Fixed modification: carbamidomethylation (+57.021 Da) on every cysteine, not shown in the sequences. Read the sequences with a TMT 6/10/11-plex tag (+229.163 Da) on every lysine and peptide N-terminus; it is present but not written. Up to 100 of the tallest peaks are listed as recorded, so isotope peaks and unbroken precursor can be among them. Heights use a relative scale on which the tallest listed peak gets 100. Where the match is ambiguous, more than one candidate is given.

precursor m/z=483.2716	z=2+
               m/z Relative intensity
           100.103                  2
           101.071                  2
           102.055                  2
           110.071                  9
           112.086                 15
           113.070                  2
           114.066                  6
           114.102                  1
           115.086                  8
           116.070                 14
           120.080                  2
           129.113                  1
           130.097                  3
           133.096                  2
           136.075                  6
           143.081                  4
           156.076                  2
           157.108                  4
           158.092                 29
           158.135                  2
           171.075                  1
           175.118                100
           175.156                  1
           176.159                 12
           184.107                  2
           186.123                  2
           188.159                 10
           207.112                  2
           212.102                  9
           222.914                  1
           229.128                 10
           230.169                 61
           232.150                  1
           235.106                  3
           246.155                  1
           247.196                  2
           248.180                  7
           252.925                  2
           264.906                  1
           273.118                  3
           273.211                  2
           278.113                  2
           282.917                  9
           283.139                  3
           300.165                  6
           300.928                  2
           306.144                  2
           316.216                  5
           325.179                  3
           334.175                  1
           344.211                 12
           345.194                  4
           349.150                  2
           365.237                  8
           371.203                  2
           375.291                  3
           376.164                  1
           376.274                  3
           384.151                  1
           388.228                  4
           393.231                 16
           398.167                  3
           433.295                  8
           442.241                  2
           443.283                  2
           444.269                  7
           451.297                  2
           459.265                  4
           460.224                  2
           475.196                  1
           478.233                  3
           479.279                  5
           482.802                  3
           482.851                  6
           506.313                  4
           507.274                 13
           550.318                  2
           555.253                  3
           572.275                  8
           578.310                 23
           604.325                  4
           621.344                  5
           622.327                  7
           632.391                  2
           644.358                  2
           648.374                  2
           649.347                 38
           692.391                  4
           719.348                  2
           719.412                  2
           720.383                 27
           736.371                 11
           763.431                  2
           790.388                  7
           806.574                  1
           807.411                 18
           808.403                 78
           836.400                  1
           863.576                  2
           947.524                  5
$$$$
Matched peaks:
- 112.09: Imm-R-NH3
- 129.11: Imm-R
- 136.08: Imm-Y
- 157.11: y1-H2O
- 158.09: y1-NH3
- 175.12: y1
- 229.13: y2-NH3
- 230.17: cleaved tag
- 246.16: y2
- 300.17: y3-NH3
- 306.14: internal YAA
- 316.22: a1
- 344.21: b1
- 371.20: y4-NH3
- 388.23: y4
- 442.24: y5-NH3
- 459.27: y5
- 479.28: a2
- 507.27: b2
- 550.32: a3
- 578.31: b3
- 622.33: y6
- 649.35: b4
- 692.39: a5
- 720.38: b5
Candidates:
  NYAAAAR: 98%
Modifications: only the fixed ones | Chemical formula: C39[13C]4H69N12[15N]O12 | Precursor mass error: -0.7 ppm | Intensity explained: 50% | Protein match: Nuclear pore complex protein Nup155 (NEMVEDRAFT_v1g142315, A7T1X3) | Neutral mass: 964.529 Da | Stretches of unproven order: none

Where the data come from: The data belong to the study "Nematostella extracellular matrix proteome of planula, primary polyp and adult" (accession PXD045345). The sample was obtained from Nematostella vectensis. Digestion protease: trypsin. Data acquired on Q Exactive.